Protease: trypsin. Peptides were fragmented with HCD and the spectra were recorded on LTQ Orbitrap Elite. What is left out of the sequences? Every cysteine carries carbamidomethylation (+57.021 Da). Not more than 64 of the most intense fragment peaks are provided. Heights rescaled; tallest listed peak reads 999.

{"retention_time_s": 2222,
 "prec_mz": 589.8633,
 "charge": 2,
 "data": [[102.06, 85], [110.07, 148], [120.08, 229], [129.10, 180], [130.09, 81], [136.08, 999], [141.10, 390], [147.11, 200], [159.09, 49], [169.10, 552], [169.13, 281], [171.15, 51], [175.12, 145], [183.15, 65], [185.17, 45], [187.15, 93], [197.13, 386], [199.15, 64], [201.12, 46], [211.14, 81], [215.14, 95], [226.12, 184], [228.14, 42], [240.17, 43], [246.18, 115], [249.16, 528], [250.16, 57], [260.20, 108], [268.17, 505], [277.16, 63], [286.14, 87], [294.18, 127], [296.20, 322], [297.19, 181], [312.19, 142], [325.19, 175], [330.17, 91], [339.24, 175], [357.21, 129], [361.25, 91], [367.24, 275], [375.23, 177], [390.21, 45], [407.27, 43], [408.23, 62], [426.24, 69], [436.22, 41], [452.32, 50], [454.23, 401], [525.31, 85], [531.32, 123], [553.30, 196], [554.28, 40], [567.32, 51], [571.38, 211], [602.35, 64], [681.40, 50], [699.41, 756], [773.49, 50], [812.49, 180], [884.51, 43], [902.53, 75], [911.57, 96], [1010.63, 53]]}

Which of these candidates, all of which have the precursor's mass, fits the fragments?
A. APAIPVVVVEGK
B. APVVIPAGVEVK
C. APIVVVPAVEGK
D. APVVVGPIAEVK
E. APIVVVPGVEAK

It's B: APVVIPAGVEVK. b and y ions matched: 4 for A, 12 for B, 4 for C, 10 for D and 4 for E.

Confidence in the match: secure
Explained peaks: 699.41 = y7 | 169.10 = b2 | 268.17 = b3 | 454.23 = int(PAGVE) | 141.10 = a2 | 296.20 = int(PVV) | 367.24 = b4 | 147.11 = y1 | 553.30 = int(PAGVEV) | 226.12 = int(PAG) | 129.10 = y1-H2O | 812.49 = y8 | 375.23 = y3 | 325.19 = int(PAGV) | 339.24 = a4 | 357.21 = y3-H2O | 531.32 = y5 | 246.18 = y2 | 911.57 = y9 | 286.14 = int(GVE) | 102.06 = immonium E | 130.09 = y1-NH3 | 602.35 = y6 | 250.16 = b3-H2O | 1010.63 = y10 | 681.40 = y7-H2O | 240.17 = a3 | 228.14 = int(AGV)